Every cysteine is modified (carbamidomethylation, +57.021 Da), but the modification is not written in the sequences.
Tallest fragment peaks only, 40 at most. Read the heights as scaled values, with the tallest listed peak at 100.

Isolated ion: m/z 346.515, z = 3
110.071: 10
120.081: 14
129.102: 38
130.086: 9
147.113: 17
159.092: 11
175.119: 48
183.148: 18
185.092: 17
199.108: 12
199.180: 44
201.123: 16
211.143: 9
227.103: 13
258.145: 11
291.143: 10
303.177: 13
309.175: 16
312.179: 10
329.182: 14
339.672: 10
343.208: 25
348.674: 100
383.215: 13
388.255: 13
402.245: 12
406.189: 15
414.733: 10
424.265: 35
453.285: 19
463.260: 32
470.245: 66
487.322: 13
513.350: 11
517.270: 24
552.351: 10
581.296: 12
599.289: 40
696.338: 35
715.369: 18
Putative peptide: LLDPESAHR [0.99]
Mods: none
Monoisotopic mass: 1036.5302 Da
Intensity explained: 50%
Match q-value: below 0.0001
Observed mass: 1036.523 Da
Matched peaks: y6^2 = 348.674 | y4 = 470.245 | y1 = 175.119 | a2 = 199.180 | y5 = 599.289 | y6 = 696.338 | y7^2 = 406.189 | int PE = 227.103 | y3 = 383.215 | int PE-CO = 199.108 | y2 = 312.179 | y5-H2O^2 = 291.143 | y6-H2O^2 = 339.672 | imm. H = 110.071

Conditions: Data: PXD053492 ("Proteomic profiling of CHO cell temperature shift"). This sample is of Cricetulus griseus origin. Sample details: strain: CHO-K1 (monoclonal antibody producing); material: cells; medium: SFM-II; treatment: 37 °C (no shift). Protease for the digest: trypsin. The peptide ions were fragmented by HCD; the mass spectrometer was Orbitrap Eclipse.